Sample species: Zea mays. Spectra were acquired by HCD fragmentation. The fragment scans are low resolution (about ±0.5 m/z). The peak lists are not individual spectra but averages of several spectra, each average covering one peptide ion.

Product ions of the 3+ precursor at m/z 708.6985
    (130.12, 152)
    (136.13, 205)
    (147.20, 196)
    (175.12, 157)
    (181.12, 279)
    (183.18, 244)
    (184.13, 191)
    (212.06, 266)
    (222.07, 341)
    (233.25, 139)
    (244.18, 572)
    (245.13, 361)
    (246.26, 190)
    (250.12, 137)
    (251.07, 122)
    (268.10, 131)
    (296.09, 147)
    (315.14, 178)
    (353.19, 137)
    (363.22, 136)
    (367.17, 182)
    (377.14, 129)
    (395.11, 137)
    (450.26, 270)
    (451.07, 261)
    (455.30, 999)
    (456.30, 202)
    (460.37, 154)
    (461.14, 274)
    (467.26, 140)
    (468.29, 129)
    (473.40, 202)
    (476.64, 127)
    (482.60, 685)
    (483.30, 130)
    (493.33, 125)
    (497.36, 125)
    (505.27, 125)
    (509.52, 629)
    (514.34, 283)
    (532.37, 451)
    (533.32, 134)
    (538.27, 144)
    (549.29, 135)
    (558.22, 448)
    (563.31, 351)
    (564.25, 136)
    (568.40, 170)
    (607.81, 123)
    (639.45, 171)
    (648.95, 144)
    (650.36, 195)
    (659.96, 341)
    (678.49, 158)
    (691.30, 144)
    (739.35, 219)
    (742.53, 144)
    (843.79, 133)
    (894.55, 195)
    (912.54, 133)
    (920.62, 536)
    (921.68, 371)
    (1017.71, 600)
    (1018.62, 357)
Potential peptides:
1) M[+15.9949]PSSLPLS[+79.9663]TPPPIAAIPNPK [toss-up, 50%]
2) M[+15.9949]PSSLPLST[+79.9663]PPPIAAIPNPK [long shot, 35%]
3) M[+15.9949]PSS[+79.9663]LPLSTPPPIAAIPNPK [long shot, 5%]
Localization is not certain.
Fragment matches (best match): 455.30 y4, 509.52 y10++, 1017.71 y10, 244.18 y2, 920.62 y9, 532.37 b5, 558.22 y11++, 921.68 y9 13C, 1018.62 y10 13C, 456.30 y4 13C, 147.20 y1, 639.45 y6, 568.40 y5, 130.12 y1-NH3, 742.53 b7, 533.32 b5 13C, 912.54 b9-H3PO4, 505.27 b10-H3PO4++